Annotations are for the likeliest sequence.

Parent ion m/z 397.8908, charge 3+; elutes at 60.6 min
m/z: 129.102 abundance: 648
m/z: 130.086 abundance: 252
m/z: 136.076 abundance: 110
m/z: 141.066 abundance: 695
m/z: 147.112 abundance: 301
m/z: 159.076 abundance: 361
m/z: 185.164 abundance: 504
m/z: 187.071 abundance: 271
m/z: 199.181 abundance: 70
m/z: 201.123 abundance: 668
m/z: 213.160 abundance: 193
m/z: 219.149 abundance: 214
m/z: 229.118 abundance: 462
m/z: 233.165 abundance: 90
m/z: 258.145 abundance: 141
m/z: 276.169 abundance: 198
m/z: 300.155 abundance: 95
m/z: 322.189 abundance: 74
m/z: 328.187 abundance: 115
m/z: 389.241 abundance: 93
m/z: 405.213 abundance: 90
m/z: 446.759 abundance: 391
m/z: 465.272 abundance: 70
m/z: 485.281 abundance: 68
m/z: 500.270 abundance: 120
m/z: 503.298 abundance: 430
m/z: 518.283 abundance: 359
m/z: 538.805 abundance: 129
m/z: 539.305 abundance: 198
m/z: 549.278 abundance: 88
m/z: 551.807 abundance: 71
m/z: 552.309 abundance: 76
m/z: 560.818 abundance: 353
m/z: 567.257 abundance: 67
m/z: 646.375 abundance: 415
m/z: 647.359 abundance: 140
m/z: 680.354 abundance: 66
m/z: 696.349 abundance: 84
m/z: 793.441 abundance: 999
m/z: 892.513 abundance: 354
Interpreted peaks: y1-H2O at 129.102 | y1-NH3 at 130.086 | y1 at 147.112 | a2 at 159.076 | internal-LV-CO at 185.164 | b2 at 187.071 | internal-DL-CO at 201.123 | internal-LV at 213.160 | internal-DL at 229.118 | y2-H2O at 258.145 | internal-FK at 276.169 | b3 at 300.155 | internal-DLV at 328.187 | y3 at 389.241 | internal-FKE at 405.213 | y7++ at 446.759 | y4-H2O at 500.270 | y8++ at 503.298 | y4 at 518.283 | y9-H2O++ at 551.807 | y9-H2O++ isotope at 552.309 | y9++ at 560.818 | y5 at 646.375 | y6 at 793.441 | y7 at 892.513
Top candidate: ADLVFKEIEK 99%
Chemical formula: C55H90N12O17
Bond coverage: 8 of 9
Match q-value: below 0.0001
Protein: Sterol carrier protein 2 (Scp2, G3GW11)
Residues: 433-442
Stretches of unproven order: I8-E9

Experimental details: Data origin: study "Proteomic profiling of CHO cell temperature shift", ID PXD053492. The biological source of the sample is Cricetulus griseus. Sample details: strain: CHO-K1 (monoclonal antibody producing); material: cells; medium: SFM-II; treatment: 37 °C (no shift). The digestion used trypsin. Peptides were fragmented with HCD and the spectra were recorded on Orbitrap Eclipse.